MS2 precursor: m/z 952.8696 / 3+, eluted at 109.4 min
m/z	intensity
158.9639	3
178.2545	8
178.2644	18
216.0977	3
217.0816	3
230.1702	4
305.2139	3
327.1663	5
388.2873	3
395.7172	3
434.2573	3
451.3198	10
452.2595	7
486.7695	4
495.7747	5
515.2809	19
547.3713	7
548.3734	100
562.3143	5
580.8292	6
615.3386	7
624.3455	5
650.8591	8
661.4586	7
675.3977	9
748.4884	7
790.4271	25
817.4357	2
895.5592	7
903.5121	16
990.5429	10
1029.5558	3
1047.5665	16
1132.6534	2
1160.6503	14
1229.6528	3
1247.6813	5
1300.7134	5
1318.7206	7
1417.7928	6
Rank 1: [+304.2071]-EGALDLSGLSAVDTSQLFSIPK[+304.2071]
Probability correct: 99%
PTMs: a TMTpro tag on the N-terminus and a TMTpro tag on K22 | Molecular formula: C115[13C]14H212N26[15N]4O41 | Theoretical neutral mass: 2855.5777 Da | Cleavages seen: 16 of 21 | Neutral mass: 2855.587 Da
Peak annotations:
y1: 451.3198
y2: 548.3734
y3: 661.4586
y4: 748.4884
y5: 895.5592
b1: 434.2573
b3: 562.3143
b4: 675.3977
b5: 790.4271
b6: 903.5121
b7: 990.5429
b8: 1047.5665
b9: 1160.6503
b10: 1247.6813
b11: 1318.7206
b12: 1417.7928
b8-H2O: 1029.5558
b11-H2O: 1300.7134
a9: 1132.6534
int(SQ): 216.0977
int(DT): 217.0816
whole tag: 305.2139

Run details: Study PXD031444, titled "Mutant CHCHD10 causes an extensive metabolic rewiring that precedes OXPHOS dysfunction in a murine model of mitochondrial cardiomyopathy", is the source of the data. This sample is of Mus musculus origin. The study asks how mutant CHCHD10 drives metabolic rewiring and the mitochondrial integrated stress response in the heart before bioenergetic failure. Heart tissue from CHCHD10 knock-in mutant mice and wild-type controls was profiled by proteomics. Cleaved with trypsin. Spectra were recorded on Orbitrap Fusion Lumos using HCD fragmentation.